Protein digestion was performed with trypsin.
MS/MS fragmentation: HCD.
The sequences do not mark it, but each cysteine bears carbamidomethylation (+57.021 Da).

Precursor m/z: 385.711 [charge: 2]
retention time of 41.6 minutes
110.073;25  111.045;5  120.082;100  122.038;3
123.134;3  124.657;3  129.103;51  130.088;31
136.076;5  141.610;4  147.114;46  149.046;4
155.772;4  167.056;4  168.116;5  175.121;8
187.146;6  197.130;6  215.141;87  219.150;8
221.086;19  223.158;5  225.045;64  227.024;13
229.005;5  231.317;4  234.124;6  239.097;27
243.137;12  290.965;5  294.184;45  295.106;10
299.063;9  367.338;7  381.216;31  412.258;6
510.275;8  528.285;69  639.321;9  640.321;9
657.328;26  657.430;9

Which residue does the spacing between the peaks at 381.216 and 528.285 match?
A difference of 147.069 is observed; it matches phenylalanine (F), residue mass 147.068.

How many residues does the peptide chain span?
Residue count: 6.

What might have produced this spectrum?
LEFSFK
P(correct): 99%

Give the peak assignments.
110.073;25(?)  111.045;5(?)  120.082;100(immonium F)  122.038;3(?)
123.134;3(?)  124.657;3(?)  129.103;51(y1-18)  130.088;31(y1-17)
136.076;5(?)  141.610;4(?)  147.114;46(y1)  149.046;4(?)
155.772;4(?)  167.056;4(?)  168.116;5(?)  175.121;8(?)
187.146;6(?)  197.130;6(?)  215.141;87(a2)  219.150;8(?)
221.086;19(?)  223.158;5(?)  225.045;64(?)  227.024;13(?)
229.005;5(?)  231.317;4(?)  234.124;6(?)  239.097;27(?)
243.137;12(b2)  290.965;5(?)  294.184;45(y2)  295.106;10(?)
299.063;9(?)  367.338;7(?)  381.216;31(y3)  412.258;6(?)
510.275;8(y4-18)  528.285;69(y4)  639.321;9(y5-18)  640.321;9(?)
657.328;26(y5)  657.430;9(?)

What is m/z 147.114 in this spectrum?
The peak at m/z 147.114 belongs to y1, i.e. the last residue (K), charge 1+.

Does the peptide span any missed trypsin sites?
It has none.